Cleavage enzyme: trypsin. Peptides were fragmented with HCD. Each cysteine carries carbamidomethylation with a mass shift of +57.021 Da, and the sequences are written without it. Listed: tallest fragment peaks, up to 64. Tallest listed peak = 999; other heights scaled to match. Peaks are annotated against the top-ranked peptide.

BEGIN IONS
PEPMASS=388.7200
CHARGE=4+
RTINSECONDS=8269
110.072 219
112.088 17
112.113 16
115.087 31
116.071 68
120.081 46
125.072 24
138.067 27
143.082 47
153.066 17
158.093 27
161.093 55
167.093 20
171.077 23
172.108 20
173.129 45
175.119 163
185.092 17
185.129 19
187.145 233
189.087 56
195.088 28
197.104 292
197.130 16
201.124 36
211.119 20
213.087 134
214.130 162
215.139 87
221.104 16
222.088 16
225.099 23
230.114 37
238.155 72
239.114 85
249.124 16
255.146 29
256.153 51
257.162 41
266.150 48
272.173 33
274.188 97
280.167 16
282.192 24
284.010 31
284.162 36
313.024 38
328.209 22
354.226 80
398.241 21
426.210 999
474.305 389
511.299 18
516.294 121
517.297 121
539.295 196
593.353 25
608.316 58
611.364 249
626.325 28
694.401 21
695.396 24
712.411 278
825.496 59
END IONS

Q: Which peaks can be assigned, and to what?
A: {"175.119": "y1 +R", "274.188": "y2 +V", "474.305": "y4 +SI", "611.364": "y5 +H", "712.411": "y6 +T", "825.496": "y7 +L", "214.130": "b2 +GR", "426.210": "b4 +PD", "539.295": "b5 +L", "626.325": "b6 +S", "158.093": "y1-NH3", "257.162": "y2-NH3", "593.353": "y5-H2O", "694.401": "y6-H2O", "197.104": "b2-NH3", "608.316": "b6-H2O", "511.299": "a5", "161.093": "ST-CO internal", "171.077": "ST-H2O internal", "173.129": "LS-CO internal", "185.092": "PD-CO internal", "187.145": "TL-CO internal", "189.087": "ST internal", "197.130": "TL-H2O internal", "201.124": "LS internal", "211.119": "TH-CO internal", "213.087": "PD internal", "215.139": "TL internal", "221.104": "TH-H2O internal", "225.099": "HS internal", "239.114": "TH internal", "110.072": "imm. H", "112.088": "imm. R-NH3"}

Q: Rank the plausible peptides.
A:
- GRPDLSTLTHSIVR - 99%

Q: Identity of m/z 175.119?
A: m/z 175.119, ion y1, the last residue (R), charge 1+.

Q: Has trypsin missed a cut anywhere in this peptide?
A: None.

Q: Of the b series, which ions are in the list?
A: b2, b4, b5 and b6.

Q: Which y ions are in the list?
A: y1, y2, y4, y5, y6 and y7.